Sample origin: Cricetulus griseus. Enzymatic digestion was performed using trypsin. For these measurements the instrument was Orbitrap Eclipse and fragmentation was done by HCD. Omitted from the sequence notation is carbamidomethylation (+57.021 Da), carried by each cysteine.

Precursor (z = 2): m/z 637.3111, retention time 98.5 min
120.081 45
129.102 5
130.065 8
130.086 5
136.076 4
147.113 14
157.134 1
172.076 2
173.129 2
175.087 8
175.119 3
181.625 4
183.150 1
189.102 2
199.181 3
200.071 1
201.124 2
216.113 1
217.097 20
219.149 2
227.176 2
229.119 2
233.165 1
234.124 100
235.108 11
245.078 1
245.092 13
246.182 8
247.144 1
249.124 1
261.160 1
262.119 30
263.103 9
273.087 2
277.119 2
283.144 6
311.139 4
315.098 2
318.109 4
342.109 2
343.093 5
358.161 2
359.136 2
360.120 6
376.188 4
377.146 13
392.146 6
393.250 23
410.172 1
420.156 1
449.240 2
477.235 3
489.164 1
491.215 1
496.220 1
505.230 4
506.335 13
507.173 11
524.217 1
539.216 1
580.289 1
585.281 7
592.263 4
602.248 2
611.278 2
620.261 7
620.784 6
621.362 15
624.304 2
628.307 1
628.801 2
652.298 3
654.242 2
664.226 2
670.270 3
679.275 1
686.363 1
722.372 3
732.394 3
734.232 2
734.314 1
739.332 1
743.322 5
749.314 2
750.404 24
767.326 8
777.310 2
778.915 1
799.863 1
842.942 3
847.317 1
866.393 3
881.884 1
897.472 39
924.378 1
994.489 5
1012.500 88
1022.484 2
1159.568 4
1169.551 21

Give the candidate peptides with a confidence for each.
NFDFEDIFVK, probability 0.99

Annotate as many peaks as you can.
Imm-F at 120.081, y1-H2O at 129.102, y1-NH3 at 130.086, y1 at 147.113, internal DI-CO at 201.124, internal FV-CO at 219.149, internal DI at 229.119, internal IF-CO at 233.165, a2 at 234.124, internal FD-CO at 235.108, internal ED at 245.078, b2-NH3 at 245.092, y2 at 246.182, internal FV at 247.144, internal FE-CO at 249.124, internal IF at 261.160, b2 at 262.119, internal FD at 263.103, internal FE at 277.119, internal EDI at 358.161, b3-H2O at 359.136, b3-NH3 at 360.120, internal DIF at 376.188, b3 at 377.146, internal DFE at 392.146, y3 at 393.250, internal FDF at 410.172, y7²⁺ at 449.240, a4 at 496.220, internal FEDI at 505.230, y4 at 506.335, internal DFED at 507.173, b4 at 524.217, internal FDFE at 539.216, y9²⁺ at 580.289, y5 at 621.362, precursor-H2O²⁺ at 628.307, precursor-NH3²⁺ at 628.801, y6-H2O at 732.394, y6 at 750.404, y7 at 897.472, y8-H2O at 994.489, y8 at 1012.500, y9 at 1159.568

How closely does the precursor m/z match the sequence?
The error is +3.9 ppm relative to the theoretical m/z of 637.3086.

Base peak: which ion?
m/z: 234.124 | Ion: a2 | Description: the first 2 residues (NF), charge 1+, minus CO